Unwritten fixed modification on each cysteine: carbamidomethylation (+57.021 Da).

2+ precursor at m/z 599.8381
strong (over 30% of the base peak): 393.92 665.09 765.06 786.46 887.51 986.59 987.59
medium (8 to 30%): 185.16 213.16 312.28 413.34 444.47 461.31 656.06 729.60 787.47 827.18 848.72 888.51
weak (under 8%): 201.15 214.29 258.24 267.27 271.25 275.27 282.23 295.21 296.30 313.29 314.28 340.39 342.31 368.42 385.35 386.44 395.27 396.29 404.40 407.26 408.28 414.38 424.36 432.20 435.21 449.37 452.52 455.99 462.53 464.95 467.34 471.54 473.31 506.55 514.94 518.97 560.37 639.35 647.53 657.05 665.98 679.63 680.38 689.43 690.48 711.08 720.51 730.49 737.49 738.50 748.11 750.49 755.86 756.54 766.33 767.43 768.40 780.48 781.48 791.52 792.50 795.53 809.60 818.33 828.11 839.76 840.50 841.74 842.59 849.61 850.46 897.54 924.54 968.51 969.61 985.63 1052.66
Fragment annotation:
mz,ion
461.31,y4
689.43,y6 +EV
786.46,y7 +P
393.92,y7²⁺
887.51,y8 +T
444.47,y8²⁺
986.59,y9 +V
213.16,b2 +VI
312.28,b3 +V
413.34,b4 +T
639.35,b6 +PE
738.50,b7 +V
924.54,b9 +GE
968.51,y9-H2O
395.27,b4-H2O
720.51,b7-H2O
185.16,a2
385.35,a4
414.38,b4 isotope
787.47,y7 isotope
888.51,y8 isotope
987.59,y9 isotope
Proposed sequence: VIVTPEVGEQK (99%)
Formula: C53H91N13O18 | Backbone bonds with an ion: 7 of 10 | Protein match: DNA-directed RNA polymerase subunit beta' (rpoC, Q6MJ10) | Protein positions: 1156-1166 | Organism: Bdellovibrio bacteriovorus | Order not fixed by the main ion series: V1-I2, G8-E9, Q10-K11

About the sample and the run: Sample conditions: organism: Bdellovibrio bacteriovorus; material: cells; extract: sucrose gradient top fraction (soluble cytosolic proteins); method: LTQ Orbitrap Velos, CID, 120 min stepped gradient. Proteins were subjected to digestion with trypsin. Acquired with CID fragmentation. Low-resolution MS/MS; allow 0.5 m/z on fragment masses.